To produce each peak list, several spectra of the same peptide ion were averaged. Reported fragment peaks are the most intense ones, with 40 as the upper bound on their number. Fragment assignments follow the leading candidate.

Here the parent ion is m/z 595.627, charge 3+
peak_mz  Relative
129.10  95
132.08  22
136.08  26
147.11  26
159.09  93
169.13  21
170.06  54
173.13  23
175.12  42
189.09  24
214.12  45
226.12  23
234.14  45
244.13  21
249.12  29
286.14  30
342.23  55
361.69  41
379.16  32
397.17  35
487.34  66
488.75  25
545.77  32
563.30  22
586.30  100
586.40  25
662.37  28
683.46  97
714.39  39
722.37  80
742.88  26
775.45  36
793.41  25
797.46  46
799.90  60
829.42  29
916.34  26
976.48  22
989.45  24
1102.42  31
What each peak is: 129.10 = y1-H2O, 147.11 = y1, 159.09 = immonium W, 342.23 = y6++, 487.34 = y4, 586.40 = y5, 683.46 = y6, 742.88 = y13++, 799.90 = y14++, 1102.42 = b9
Best hit: WNNN[+0.9840]RN[+0.9840]GEDPVAIRK
Confidence in the match: uncertain
Not ruled out: WNN[+0.9840]NRN[+0.9840]GEDPVAIRK, outside chance; WN[+0.9840]NNRN[+0.9840]GEDPVAIRK, outside chance; WNN[+0.9840]N[+0.9840]RNGEDPVAIRK, outside chance
Source protein: Succinate dehydrogenase flavoprotein subunit (sdhA, P0AC41); Location: 447-461; Protein's organism: Escherichia coli

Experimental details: The sample was obtained from Escherichia coli. For these spectra the fragmentation method was HCD.